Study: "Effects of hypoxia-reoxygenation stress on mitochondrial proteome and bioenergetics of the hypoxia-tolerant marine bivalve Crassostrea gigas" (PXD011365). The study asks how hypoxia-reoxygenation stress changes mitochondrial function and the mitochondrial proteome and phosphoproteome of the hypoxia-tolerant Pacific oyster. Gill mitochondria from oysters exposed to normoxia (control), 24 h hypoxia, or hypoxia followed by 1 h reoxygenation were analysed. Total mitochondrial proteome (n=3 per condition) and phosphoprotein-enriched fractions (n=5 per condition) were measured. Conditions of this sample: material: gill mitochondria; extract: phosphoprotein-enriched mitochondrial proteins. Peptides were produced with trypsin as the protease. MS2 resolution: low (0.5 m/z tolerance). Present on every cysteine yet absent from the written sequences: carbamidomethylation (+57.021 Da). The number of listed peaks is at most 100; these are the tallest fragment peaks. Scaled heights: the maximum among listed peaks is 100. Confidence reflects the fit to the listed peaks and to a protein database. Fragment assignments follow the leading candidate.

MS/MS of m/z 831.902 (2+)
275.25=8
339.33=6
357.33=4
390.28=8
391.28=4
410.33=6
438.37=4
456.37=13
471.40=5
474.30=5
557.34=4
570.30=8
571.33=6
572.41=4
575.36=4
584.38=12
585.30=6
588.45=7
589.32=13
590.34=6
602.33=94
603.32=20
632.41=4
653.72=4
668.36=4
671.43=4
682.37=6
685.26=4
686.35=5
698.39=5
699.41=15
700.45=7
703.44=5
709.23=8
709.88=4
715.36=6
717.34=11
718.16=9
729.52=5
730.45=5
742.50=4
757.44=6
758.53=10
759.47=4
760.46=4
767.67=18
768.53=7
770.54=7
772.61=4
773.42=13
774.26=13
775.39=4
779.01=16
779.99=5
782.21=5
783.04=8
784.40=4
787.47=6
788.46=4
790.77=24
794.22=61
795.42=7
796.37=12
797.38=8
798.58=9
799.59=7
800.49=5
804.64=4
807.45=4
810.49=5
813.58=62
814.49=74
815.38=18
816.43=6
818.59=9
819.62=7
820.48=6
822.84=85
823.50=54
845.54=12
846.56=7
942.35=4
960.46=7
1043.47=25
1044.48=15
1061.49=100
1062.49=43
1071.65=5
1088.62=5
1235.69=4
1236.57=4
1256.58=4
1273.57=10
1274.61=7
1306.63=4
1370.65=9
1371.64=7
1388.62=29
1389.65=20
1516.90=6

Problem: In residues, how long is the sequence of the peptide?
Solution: Residues: 14.

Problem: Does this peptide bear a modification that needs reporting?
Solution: No.

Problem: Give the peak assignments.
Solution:
275.25  y_2
390.28  y_3
602.33  y_5
717.34  y_6
845.54  y_7
960.46  y_8
1088.62  y_9
1235.69  y_10
1306.63  y_11
767.67  y_13++
357.33  b_3
575.36  b_5
703.44  b_6
818.59  b_7
1061.49  b_9
1273.57  b_11
1388.62  b_12
584.38  y_5-H2O
699.41  y_6-H2O
339.33  b_3-H2O
410.33  b_4-H2O
557.34  b_5-H2O
685.26  b_6-H2O
686.35  b_6-NH3
1043.47  b_9-H2O
1256.58  b_11-NH3
1370.65  b_12-H2O
822.84  prec-H2O++
603.32  y_5 isotope
846.56  y_7 isotope
1062.49  b_9 isotope
1236.57  y_10 isotope
1274.61  b_11 isotope
1389.65  b_12 isotope

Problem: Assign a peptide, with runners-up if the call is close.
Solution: EVQAFQDKDPDDKK
Probability correct: 0.99

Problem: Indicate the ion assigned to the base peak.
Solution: Assignment for m/z 1061.49: b_9, i.e. the first 9 residues (EVQAFQDKD), charge 1+.

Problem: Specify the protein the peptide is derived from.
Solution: Protein-serine/threonine kinase (CGI_10016563, K1RCH3), residues 94 to 107 (other genes whose proteins hold it: 1).

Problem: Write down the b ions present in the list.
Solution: b3, b5, b6, b7, b9, b11 and b12.

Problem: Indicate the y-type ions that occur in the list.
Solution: y2, y3, y5, y6, y7, y8, y9, y10, y11 and y13.